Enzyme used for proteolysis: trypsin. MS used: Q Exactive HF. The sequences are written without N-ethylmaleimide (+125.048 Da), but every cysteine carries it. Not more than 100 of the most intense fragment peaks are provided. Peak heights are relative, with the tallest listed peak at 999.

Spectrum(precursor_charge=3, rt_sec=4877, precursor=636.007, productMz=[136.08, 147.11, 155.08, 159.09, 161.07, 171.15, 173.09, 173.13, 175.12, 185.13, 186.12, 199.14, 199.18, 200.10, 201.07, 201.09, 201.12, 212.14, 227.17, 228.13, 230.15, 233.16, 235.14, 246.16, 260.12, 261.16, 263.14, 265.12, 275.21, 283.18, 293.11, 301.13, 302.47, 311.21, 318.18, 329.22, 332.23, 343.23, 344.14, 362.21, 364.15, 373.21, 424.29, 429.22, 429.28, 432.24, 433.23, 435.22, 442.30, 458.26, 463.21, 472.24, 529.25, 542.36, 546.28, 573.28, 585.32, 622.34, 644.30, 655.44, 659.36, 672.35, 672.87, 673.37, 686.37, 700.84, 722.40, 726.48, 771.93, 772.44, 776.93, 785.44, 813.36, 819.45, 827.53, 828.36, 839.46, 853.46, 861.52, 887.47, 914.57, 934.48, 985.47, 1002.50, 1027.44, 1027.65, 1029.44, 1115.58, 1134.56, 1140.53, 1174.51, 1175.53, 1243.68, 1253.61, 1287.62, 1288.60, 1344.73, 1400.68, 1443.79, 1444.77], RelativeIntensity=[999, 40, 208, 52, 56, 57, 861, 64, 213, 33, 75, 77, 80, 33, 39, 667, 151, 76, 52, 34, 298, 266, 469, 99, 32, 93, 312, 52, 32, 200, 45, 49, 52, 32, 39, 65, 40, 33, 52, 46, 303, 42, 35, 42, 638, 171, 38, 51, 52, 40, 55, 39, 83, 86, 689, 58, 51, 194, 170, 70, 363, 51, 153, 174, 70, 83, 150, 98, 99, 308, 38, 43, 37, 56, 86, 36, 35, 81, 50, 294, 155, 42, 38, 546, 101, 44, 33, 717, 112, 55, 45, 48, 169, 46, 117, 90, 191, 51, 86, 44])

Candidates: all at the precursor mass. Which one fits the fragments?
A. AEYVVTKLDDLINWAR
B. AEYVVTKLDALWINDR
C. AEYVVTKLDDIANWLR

Candidate A.

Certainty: firm
Annotation:
175.12,y1
246.16,y2
432.24,y3
546.28,y4
659.36,y5
772.44,y6
887.47,y7
1002.50,y8
1115.58,y9
1243.68,y10
622.34,y10 2+
1344.73,y11
672.87,y11 2+
1443.79,y12
722.40,y12 2+
771.93,y13 2+
853.46,y14 2+
201.09,b2
364.15,b3
463.21,b4
1134.56,b10
529.25,y4-NH3
985.47,y8-NH3
672.35,b12-NH3 2+
173.09,a2
435.22,a4
171.15,VV-CO internal
199.14,VV internal
199.18,LI-CO internal
212.14,TK-H2O internal
227.17,LI internal
228.13,IN internal
230.15,TK internal
235.14,YV-CO internal
263.14,YV internal
265.12,EY-CO internal
293.11,EY internal
301.13,NW internal
311.21,VTK-H2O internal
329.22,VTK internal
343.23,TKL internal
344.14,LDD internal
362.21,YVV internal
442.30,VTKL internal
458.26,TKLD internal
472.24,KLDD internal
136.08,Imm-Y
159.09,Imm-W
673.37,y11 2+ 13C